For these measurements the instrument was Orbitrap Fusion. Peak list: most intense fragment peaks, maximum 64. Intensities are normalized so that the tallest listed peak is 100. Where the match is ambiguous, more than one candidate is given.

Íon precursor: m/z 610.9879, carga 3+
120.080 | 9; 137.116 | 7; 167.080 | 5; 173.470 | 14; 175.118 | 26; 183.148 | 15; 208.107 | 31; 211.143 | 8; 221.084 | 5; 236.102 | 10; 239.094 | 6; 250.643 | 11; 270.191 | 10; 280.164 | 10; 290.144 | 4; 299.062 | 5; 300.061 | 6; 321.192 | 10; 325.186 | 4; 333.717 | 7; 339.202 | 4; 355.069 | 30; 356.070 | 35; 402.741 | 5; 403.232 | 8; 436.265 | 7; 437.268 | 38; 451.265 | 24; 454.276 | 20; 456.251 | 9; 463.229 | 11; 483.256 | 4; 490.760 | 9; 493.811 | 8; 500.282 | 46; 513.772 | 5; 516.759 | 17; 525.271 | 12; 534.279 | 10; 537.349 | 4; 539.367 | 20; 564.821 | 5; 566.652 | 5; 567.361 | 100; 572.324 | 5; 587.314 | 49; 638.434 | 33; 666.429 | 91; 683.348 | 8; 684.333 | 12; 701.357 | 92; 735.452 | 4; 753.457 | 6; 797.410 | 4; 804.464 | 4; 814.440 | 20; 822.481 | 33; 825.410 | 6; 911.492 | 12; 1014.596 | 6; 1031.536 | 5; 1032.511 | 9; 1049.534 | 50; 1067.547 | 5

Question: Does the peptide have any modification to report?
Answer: Yes - phosphorylation on S8.

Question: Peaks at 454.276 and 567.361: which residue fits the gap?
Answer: Observed 113.085, residue mass 113.084, matched to leucine or isoleucine (L/I).

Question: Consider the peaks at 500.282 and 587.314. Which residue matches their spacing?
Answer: The gap equals 87.032 and corresponds to serine (S), which has a residue mass of 87.032.

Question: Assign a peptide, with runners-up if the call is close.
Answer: RIPSIVSS(+79.97)PLNSPLDR 98%

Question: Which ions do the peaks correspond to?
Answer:
  175.118 y1
  183.148 internal IP-CO
  211.143 internal IP
  250.643 y4++
  270.191 b2
  290.144 y2
  325.186 internal PLN
  333.717 b6++
  403.232 y3
  436.265 b4-H2O
  454.276 b4
  456.251 y8++
  483.256 y4-NH3
  490.760 y9-H3PO4++
  500.282 y4
  534.279 y10-H3PO4++
  539.367 a5
  567.361 b5
  587.314 y5
  638.434 a6
  666.429 b6
  683.348 y6-H2O
  684.333 y6-NH3
  701.357 y6
  735.452 b7-H2O
  753.457 b7
  797.410 y7-NH3
  814.440 y7
  822.481 b8-H3PO4
  911.492 y8
  1067.547 y10-H3PO4

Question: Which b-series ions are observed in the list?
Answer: b2, b4, b5, b6 and b7.